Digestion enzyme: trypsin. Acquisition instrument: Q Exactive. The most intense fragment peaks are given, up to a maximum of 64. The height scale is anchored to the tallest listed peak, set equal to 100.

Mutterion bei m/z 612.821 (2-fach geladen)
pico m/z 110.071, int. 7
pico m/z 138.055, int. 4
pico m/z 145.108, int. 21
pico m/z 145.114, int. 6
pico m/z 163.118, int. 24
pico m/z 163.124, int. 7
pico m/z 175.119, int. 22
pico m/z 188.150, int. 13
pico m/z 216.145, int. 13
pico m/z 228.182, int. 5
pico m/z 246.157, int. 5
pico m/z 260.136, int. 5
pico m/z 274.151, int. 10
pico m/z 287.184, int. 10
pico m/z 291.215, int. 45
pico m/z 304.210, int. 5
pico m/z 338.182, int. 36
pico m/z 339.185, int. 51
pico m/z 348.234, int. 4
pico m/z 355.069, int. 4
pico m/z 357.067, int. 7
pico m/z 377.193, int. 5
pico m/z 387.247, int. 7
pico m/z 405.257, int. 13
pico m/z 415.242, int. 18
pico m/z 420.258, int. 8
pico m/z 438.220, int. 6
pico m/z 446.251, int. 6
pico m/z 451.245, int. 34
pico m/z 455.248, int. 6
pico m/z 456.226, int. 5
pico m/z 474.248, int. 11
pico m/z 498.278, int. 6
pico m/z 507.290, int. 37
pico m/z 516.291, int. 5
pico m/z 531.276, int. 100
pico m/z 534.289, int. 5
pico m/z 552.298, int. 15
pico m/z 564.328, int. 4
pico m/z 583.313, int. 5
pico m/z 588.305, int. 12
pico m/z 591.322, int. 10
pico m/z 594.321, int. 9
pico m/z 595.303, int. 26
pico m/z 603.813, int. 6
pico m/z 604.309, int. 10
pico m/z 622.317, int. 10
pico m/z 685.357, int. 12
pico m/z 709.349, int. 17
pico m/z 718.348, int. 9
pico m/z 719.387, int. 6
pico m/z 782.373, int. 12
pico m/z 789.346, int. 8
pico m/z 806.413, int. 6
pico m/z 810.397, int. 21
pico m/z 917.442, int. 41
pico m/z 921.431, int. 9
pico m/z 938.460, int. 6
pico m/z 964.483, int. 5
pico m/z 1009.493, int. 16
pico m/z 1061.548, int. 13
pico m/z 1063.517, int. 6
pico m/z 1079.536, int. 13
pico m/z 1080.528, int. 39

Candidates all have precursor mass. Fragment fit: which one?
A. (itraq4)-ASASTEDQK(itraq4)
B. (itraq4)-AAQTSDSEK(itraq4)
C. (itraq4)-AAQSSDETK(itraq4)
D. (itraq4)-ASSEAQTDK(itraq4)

(itraq4)-AAQTSDSEK(itraq4), candidate B. Matched b and y ion counts: 3 for A, 13 for B, 7 for C and 5 for D.

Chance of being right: 99%
Ion assignments:
intact tag: 145.108
a1: 188.150
b1: 216.145
b2: 287.184
y1: 291.215
a3: 387.247
b3: 415.242
y2: 420.258
b4-H2O: 498.278
y3: 507.290
b4: 516.291
parent-H2O 2+: 603.813
parent-NH3 2+: 604.309
y4: 622.317
y5: 709.349
b6: 718.348
y6: 810.397
y7-NH3: 921.431
y7: 938.460
y8: 1009.493